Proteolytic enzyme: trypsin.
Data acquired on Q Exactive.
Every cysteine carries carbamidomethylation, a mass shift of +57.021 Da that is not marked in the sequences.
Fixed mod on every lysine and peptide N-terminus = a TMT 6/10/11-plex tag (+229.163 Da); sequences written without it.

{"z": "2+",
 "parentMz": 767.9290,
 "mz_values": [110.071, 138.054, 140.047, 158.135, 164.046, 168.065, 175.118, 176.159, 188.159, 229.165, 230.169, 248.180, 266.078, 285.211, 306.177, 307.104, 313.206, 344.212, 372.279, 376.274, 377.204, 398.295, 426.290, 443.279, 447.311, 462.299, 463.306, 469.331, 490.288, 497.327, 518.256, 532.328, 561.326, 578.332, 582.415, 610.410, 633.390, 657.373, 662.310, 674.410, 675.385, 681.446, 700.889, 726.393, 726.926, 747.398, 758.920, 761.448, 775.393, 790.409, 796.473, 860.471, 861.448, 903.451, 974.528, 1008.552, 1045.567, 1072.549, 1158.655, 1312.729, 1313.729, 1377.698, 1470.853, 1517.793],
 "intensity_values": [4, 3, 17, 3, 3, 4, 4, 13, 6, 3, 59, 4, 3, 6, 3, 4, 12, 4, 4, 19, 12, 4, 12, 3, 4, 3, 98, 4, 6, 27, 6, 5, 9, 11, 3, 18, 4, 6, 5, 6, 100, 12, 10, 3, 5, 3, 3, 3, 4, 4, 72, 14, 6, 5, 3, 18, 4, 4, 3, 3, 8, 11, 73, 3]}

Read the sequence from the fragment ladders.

Precursor at m/z 767.9290 and 2+, hence neutral mass 1533.843 Da.

y ions: C-terminus first, starting mass water plus a proton (19.018):
y1 376.274: +357.256 = K(+229.16)
y2 463.306: +87.032 = S
y3 578.332: +115.026 = maybe D
y4 675.385: +97.053 = P
y5 790.409: +115.024 = D
y6 861.448: +71.039 = A
y7 974.528: +113.080 = L/I
y8 1045.567: +71.039 = A
y9 1158.655: +113.088 = L/I
MH+ exceeds the last y ion by 376.20, corresponding to M(+15.99) with the terminal +229.16

b ions, from the N-terminus, starting at a proton (1.007):
b1 377.204: +376.197 = M(+15.99) with the terminal +229.16
b2 490.288: +113.084 = L/I
b3 561.326: +71.038 = A
b4 674.410: +113.084 = L/I
b 860.471: +186.061 = possibly W, or A + D, or E + G
b 1072.549: +212.078 = possibly D + P
Subtract the last b ion from the whole peptide (MH+, less water): 444.29 = possibly K(+229.16) + S

Result: M(ox)LALADP<gap 115.026>SK, incomplete where a mass is shown. Read L as L or I.

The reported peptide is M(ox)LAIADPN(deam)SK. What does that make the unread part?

115.026 Da is N(deam), whose residues add up to 115.027.
The whole peptide comes to 1533.848 Da, against 1533.843 measured.

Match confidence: 99%
Peak assignments:
m/z 230.169: whole tag
m/z 376.274: y1
m/z 377.204: b1
m/z 426.290: b2-CH4SO
m/z 463.306: y2
m/z 490.288: b2
m/z 497.327: b3-CH4SO
m/z 561.326: b3
m/z 578.332: y3
m/z 610.410: b4-CH4SO
m/z 657.373: y4-H2O
m/z 674.410: b4
m/z 675.385: y4
m/z 681.446: b5-CH4SO
m/z 758.920: p-H2O++
m/z 790.409: y5
m/z 796.473: b6-CH4SO
m/z 860.471: b6
m/z 861.448: y6
m/z 974.528: y7
m/z 1008.552: b8-CH4SO
m/z 1045.567: y8
m/z 1072.549: b8
m/z 1158.655: y9